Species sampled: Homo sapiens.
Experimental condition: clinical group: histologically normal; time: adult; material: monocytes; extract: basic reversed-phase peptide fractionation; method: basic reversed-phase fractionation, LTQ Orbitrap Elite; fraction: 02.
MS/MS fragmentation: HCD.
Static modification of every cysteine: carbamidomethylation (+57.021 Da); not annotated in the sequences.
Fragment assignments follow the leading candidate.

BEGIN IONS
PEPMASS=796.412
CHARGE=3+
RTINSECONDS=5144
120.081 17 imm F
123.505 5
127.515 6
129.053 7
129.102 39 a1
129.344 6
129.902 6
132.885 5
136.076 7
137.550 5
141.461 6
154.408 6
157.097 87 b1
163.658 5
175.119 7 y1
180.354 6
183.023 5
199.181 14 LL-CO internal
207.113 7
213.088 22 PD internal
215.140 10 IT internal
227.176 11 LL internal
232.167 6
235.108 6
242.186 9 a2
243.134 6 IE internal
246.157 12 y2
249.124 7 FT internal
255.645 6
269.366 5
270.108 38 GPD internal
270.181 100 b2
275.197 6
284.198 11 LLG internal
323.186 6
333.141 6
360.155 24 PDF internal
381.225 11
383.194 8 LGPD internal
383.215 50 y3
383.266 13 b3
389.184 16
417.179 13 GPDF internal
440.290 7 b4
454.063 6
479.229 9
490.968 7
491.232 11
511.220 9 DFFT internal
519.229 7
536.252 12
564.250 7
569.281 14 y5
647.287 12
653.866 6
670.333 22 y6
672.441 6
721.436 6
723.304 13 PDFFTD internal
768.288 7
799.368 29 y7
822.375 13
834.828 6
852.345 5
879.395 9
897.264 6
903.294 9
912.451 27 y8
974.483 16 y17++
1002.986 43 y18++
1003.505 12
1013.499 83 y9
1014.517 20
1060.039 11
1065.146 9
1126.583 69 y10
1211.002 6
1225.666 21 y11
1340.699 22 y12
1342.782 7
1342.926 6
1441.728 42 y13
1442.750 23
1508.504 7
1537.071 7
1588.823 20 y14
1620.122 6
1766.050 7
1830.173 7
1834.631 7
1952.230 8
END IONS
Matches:
1. (carb)-LLLGPDFFTDVITIETADHAR: confident, 99%
PTMs: carbamylation on the N-terminus
Matched intensity: 68%
Bond coverage: 17 of 20